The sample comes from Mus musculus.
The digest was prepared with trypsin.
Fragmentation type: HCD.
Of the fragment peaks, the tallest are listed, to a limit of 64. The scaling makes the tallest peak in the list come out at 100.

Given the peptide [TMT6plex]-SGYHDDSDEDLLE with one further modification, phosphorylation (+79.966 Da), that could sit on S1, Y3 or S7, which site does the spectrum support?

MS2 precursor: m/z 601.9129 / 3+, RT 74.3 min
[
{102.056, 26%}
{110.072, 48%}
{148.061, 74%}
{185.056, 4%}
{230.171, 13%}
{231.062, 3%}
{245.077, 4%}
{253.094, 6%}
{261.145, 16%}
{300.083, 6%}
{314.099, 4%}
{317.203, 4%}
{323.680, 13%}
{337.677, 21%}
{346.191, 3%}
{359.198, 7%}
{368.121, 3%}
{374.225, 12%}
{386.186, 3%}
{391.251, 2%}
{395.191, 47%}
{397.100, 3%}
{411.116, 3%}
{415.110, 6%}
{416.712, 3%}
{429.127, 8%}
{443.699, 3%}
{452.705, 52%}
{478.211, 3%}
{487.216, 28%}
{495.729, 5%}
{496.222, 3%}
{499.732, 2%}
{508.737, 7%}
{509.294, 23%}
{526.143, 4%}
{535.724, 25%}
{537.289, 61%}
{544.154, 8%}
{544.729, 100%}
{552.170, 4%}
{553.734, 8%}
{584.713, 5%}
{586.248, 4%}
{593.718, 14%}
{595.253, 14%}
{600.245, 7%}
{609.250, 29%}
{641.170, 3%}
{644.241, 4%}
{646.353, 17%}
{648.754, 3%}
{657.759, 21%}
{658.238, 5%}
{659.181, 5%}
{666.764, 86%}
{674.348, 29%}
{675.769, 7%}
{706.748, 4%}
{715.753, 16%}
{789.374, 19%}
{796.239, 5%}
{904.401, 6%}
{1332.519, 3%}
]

Position of the modification: S7. Written out: [TMT6plex]-SGYHDDS[Phospho]DEDLLE. Judged by b5++ at 395.191, b6++ at 452.705 and b3+ at 537.289, the fit is to S7 and not to Y3. b5++ at 395.191, b6++ at 452.705 and b3+ at 537.289 can be matched with the modification on S7, but not with it on S1.

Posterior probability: 0.99
Peak assignments:
102.056 immonium E
110.072 immonium H
148.061 y1+
230.171 cleaved tag
231.062 internal DD
245.077 internal DE
253.094 internal HD
261.145 y2+
317.203 b1+
337.677 b4++
368.121 internal HDD
374.225 b2+
386.186 b5-H2O++
395.191 b5++
443.699 b6-H2O++
452.705 b6++
487.216 b7-H3PO4++
509.294 a3+
537.289 b3+
544.729 b8-H3PO4++
584.713 b8-H2O++
593.718 b8++
609.250 b9-H3PO4++
646.353 a4+
658.238 b9++
666.764 b10-H3PO4++
674.348 b4+
706.748 b10-H2O++
715.753 b10++
789.374 b5+
904.401 b6+
1332.519 b10-H3PO4+